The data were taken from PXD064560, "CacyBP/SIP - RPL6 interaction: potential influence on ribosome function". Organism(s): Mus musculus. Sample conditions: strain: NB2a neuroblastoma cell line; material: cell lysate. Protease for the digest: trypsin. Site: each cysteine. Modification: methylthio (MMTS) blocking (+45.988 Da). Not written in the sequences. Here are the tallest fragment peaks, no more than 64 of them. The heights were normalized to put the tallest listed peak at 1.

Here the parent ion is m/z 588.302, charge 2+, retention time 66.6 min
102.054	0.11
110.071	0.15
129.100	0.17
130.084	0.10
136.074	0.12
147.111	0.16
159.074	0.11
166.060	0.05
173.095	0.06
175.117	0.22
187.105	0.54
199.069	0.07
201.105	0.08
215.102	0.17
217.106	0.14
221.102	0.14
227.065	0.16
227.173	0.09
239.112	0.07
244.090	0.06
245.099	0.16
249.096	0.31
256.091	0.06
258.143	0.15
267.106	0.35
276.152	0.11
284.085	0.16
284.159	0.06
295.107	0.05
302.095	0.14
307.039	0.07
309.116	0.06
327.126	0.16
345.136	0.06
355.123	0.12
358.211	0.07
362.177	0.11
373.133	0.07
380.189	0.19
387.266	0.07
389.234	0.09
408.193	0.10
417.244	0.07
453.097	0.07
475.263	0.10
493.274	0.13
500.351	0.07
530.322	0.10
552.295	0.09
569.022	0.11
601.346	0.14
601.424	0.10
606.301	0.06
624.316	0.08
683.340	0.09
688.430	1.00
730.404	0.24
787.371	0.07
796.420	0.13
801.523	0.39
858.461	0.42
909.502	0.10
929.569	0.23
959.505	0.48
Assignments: a1 at 102.054, Imm-H at 110.071, y1-18 at 129.100, y1-17 at 130.084, Imm-Y at 136.074, y1 at 147.111, a2 at 239.112, b2-18 at 249.096, y2-18 at 258.143, b2 at 267.106, y2 at 276.152, internal LLM at 358.211, b3-18 at 362.177, b3 at 380.189, y3 at 389.234, internal LMY at 408.193, b4-18 at 475.263, b4 at 493.274, y4 at 552.295, b5-18 at 606.301, b5 at 624.316, y5 at 683.340, b6 at 787.371, y6 at 796.420, y7 at 909.502
Top candidate: EHLLMYLEK (near certain)
PTMs: none | Elemental formula: C54H86N12O15S | Theoretical neutral mass: 1174.6056 Da | Intensity explained: 33% | Bond coverage: 7 of 8 | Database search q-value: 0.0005 | From protein: Tropomodulin-2 (Tmod2, Q9JKK7) | Residues: 67-75 | Organism: Mus musculus